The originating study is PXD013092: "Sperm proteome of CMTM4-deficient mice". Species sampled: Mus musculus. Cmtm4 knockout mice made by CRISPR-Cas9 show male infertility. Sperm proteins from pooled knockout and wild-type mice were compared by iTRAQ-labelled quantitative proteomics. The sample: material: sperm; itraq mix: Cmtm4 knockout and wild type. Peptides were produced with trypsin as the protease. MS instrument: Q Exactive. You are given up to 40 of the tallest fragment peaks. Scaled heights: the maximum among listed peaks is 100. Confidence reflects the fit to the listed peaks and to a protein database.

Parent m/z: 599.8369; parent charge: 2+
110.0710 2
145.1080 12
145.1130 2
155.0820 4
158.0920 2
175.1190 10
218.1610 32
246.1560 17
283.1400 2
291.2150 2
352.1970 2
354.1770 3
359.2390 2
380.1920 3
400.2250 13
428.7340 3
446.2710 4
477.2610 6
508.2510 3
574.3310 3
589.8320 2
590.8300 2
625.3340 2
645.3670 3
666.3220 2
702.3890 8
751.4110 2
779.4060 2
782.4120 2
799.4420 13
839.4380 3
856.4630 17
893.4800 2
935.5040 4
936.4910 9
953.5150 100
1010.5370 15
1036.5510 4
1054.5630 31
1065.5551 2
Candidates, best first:
1) [iTRAQ4plex]-TPGPGAQSALR	firm
PTMs: an iTRAQ 4-plex tag on the N-terminus
Precursor mass error: +0.4 ppm
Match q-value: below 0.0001
Organism: Mus musculus
Precursor neutral mass: 1197.659 Da
Order not fixed by the main ion series: A9-L10
Explained peaks:
110.0710 2 ?
145.1080 12 cleaved tag
145.1130 2 ?
155.0820 4 int. PG
158.0920 2 y1-NH3
175.1190 10 y1
218.1610 32 a1
246.1560 17 b1
283.1400 2 int. GPGA
291.2150 2 ?
352.1970 2 ?
354.1770 3 int. PGAQ
359.2390 2 y3
380.1920 3 int. PGPGA
400.2250 13 ?
428.7340 3 y9^2
446.2710 4 y4
477.2610 6 y10^2
508.2510 3 int. PGPGAQ
574.3310 3 y5
589.8320 2 ?
590.8300 2 precursor-H2O^2
625.3340 2 ?
645.3670 3 y6
666.3220 2 ?
702.3890 8 y7
751.4110 2 ?
779.4060 2 ?
782.4120 2 y8-NH3
799.4420 13 y8
839.4380 3 y9-NH3
856.4630 17 y9
893.4800 2 ?
935.5040 4 y10-H2O
936.4910 9 y10-NH3
953.5150 100 y10
1010.5370 15 ?
1036.5510 4 ?
1054.5630 31 ?
1065.5551 2 ?